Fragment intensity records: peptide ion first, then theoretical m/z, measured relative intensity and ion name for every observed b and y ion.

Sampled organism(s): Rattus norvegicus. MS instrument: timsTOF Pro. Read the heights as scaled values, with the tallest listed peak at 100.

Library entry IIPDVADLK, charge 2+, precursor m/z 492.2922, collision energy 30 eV
260.197: I = 32 [y2]
375.224: I = 56 [y3]
446.261: I = 51 [y4]
545.329: I = 67 [y5]
660.356: I = 60 [y6]
757.409: I = 100 [y7]

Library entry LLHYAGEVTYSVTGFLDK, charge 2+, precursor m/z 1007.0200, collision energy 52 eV
364.234: I = 59 [b3]
527.298: I = 61 [b4]
579.314: I = 45 [y5]
598.335: I = 63 [b5]
655.356: I = 35 [b6]
680.361: I = 100 [y6]
779.430: I = 56 [y7]
784.399: I = 81 [b7]
866.462: I = 45 [y8]
883.467: I = 36 [b8]
984.515: I = 45 [b9]
1029.525: I = 58 [y9]
1130.573: I = 31 [y10]
1358.684: I = 41 [y12]
1415.705: I = 28 [y13]

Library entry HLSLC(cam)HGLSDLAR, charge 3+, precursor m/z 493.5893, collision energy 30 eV
251.150: I = 18 [b2]
338.182: I = 77 [b3]
359.240: I = 46 [y3]
374.682: I = 58 [b6(2+)]
403.192: I = 62 [b7(2+)]
434.735: I = 76 [y8(2+)]
451.266: I = 77 [b4]
474.267: I = 51 [y4]
514.751: I = 71 [y9(2+)]
561.299: I = 61 [y5]
611.297: I = 65 [b5]
614.809: I = 45 [y11(2+)]
671.351: I = 100 [y12(2+)]
674.383: I = 51 [y6]
731.405: I = 85 [y7]
748.356: I = 35 [b6]
805.377: I = 88 [b7]
868.464: I = 68 [y8]
1028.494: I = 8 [y9]

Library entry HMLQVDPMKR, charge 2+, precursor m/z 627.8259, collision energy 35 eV
510.249: I = 66 [b4]
531.307: I = 17 [y4]
724.345: I = 76 [b6]
745.403: I = 89 [y6]
873.461: I = 100 [y7]
986.545: I = 41 [y8]
1080.533: I = 63 [b9]
1117.586: I = 63 [y9]

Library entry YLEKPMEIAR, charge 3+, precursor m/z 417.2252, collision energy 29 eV
359.240: I = 47 [y3]
406.197: I = 20 [b3]
422.739: I = 51 [y7(2+)]
488.283: I = 31 [y4]
543.802: I = 30 [y9(2+)]
619.323: I = 40 [y5]
631.345: I = 16 [b5]
716.376: I = 100 [y6]
844.471: I = 42 [y7]
973.514: I = 12 [y8]

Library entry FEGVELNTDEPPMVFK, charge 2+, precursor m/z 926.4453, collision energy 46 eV
294.181: I = 85 [y2]
334.140: I = 86 [b3]
433.208: I = 41 [b4]
562.251: I = 100 [b5]
621.343: I = 39 [y5]
675.335: I = 63 [b6]
718.396: I = 90 [y6]
789.378: I = 64 [b7]
847.438: I = 65 [y7]
890.425: I = 28 [b8]
962.465: I = 49 [y8]
1005.452: I = 48 [b9]
1063.513: I = 86 [y9]
1134.495: I = 74 [b10]
1177.556: I = 61 [y10]
1231.548: I = 29 [b11]
1290.640: I = 66 [y11]
1419.682: I = 54 [y12]

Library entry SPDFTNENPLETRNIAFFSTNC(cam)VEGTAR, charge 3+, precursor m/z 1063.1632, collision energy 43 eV
533.268: I = 70 [y5]
548.235: I = 82 [b5]
791.321: I = 80 [b7]
905.364: I = 67 [b8]
972.473: I = 57 [y17(2+)]
1047.500: I = 85 [b18(2+)]
1094.490: I = 50 [y10]
1142.063: I = 100 [y20(2+)]
1199.084: I = 43 [y21(2+)]
1241.558: I = 49 [y11]
1320.627: I = 55 [y23(2+)]
1392.632: I = 37 [b24(2+)]

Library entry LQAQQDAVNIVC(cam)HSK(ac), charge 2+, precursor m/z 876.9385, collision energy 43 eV
242.150: I = 30 [b2]
313.187: I = 100 [b3]
413.214: I = 51 [y3]
441.246: I = 37 [b4]
569.304: I = 69 [b5]
573.245: I = 75 [y4]
672.313: I = 57 [y5]
684.331: I = 51 [b6]
755.368: I = 23 [b7]
785.397: I = 15 [y6]
854.437: I = 60 [b8]
899.440: I = 92 [y7]
968.480: I = 42 [b9]
998.509: I = 6 [y8]
1069.546: I = 24 [y9]
1081.564: I = 40 [b10]
1180.632: I = 24 [b11]
1184.573: I = 18 [y10]
1312.631: I = 21 [y11]
1440.690: I = 35 [y12]
1477.722: I = 7 [b13]
1511.727: I = 49 [y13]

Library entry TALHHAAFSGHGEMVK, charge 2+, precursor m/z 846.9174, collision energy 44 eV
423.235: I = 66 [b4]
560.294: I = 52 [b5]
563.286: I = 100 [y5]
631.331: I = 70 [b6]
757.366: I = 76 [y7]
844.398: I = 13 [y8]
1062.504: I = 57 [y10]
1270.600: I = 44 [y12]

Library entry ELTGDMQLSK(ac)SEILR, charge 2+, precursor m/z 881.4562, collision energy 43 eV
288.203: I = 79 [y2]
401.287: I = 78 [y3]
516.230: I = 64 [b5]
530.330: I = 78 [y4]
617.362: I = 71 [y5]
775.329: I = 50 [b7]
787.467: I = 38 [y6]
874.499: I = 60 [y7]
888.413: I = 71 [b8]
987.583: I = 57 [y8]
1115.642: I = 26 [y9]
1246.682: I = 91 [y10]
1361.709: I = 100 [y11]
1418.731: I = 21 [y12]
1474.709: I = 23 [b13]

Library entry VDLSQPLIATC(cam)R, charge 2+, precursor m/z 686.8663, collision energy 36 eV
215.103: I = 7 [b2]
328.187: I = 8 [b3]
335.150: I = 3 [y2]
415.219: I = 11 [b4]
436.197: I = 3 [y3]
507.234: I = 18 [y4]
543.277: I = 10 [b5]
620.318: I = 19 [y5]
640.330: I = 4 [b6]
733.403: I = 10 [y6]
753.414: I = 4 [b7]
830.455: I = 100 [y7]
866.498: I = 3 [b8]
937.535: I = 2 [b9]
958.514: I = 13 [y8]
1038.583: I = 1 [b10]
1045.546: I = 22 [y9]
1158.630: I = 1 [y10]
1273.657: I = 1 [y11]